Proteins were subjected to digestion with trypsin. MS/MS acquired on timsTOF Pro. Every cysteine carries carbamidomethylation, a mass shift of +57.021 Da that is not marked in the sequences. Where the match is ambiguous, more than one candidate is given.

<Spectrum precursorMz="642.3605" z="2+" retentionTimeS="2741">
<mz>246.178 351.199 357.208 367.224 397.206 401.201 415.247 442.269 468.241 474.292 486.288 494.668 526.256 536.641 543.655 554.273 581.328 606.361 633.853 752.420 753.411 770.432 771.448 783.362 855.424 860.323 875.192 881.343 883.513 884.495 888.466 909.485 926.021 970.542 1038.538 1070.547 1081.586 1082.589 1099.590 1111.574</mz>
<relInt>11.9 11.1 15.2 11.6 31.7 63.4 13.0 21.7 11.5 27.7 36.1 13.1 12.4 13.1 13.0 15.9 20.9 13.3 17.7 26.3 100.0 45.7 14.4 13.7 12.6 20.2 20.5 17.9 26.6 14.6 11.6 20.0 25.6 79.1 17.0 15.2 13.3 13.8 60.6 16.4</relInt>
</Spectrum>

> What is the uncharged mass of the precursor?
Neutral mass: 1282.706 Da; formula: (m/z − 1.00728) × 2.

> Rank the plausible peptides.
* ALESIQPAVEVK - near certain

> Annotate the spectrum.
246.178,y2
357.208,y3-H2O
397.206,int PAVE
401.201,b4
442.269,y8(2+)
474.292,y4
633.853,p-NH3(2+)
752.420,y7-H2O
753.411,y7-NH3
770.432,y7
883.513,y8
909.485,b9
970.542,y9
1038.538,b10
1081.586,y10-H2O
1082.589,y10-NH3
1099.590,y10